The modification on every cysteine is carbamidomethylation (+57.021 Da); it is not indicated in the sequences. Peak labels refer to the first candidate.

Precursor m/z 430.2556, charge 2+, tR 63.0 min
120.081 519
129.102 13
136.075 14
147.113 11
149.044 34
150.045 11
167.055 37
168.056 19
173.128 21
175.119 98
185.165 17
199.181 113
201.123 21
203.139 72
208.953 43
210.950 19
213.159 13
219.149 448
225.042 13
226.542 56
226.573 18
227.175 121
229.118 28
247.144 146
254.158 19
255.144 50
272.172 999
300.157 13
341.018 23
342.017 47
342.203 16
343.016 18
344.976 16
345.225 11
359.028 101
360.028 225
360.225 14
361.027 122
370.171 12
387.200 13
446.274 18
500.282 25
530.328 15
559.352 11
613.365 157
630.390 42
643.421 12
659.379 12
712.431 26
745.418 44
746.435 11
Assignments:
175.119 → y1
272.172 → y2
387.200 → y3
500.282 → y4
613.365 → y5
712.431 → y6
247.144 → b2
360.225 → b3
254.158 → y2-H2O
255.144 → y2-NH3
370.171 → y3-NH3
219.149 → a2
185.165 → int(VL-CO)
199.181 → int(LI-CO)
201.123 → int(ID-CO)
213.159 → int(VL)
227.175 → int(LI)
229.118 → int(ID)
342.203 → int(LID)
120.081 → Imm-F
Candidate: FVLIDPR
Assignment confidence: 99%
PTMs: none | Elemental formula: C41H66N10O10 | Explained intensity: 72% | Bonds covered: 6 of 6 | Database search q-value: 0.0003 | Protein match: Thiamine ABC transporter substrate-binding protein (CBS1_09250, A0ABX5QUD6) | Residues: 153-159 | Taxon: Fervidobacterium changbaicum | Observed mass: 858.497 Da | Stretches of unproven order: none

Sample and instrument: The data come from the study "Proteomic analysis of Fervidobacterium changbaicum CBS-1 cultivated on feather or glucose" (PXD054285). In terms of species, the sample is from Fervidobacterium changbaicum. Experimental condition: strain: CBS-1; genome: CP026721. Cleaved with trypsin. The mass spectrometer was Orbitrap Exploris 480.